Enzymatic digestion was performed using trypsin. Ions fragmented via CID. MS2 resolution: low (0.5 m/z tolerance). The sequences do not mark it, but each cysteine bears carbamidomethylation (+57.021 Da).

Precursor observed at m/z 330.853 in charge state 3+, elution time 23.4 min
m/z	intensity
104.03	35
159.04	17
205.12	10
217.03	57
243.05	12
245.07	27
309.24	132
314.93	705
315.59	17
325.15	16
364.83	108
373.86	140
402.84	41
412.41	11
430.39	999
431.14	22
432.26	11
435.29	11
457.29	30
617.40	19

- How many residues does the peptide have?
  A total of 8 residues.

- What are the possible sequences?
  EIVM[Oxidation]KELL
Match probability: 99%

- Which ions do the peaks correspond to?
  309.24: b5(2+)
373.86: b6(2+)
430.39: b7(2+)
364.83: b6-H2O(2+)

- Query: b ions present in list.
  b5, b6 and b7.

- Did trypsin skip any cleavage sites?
  1 skipped, after K5.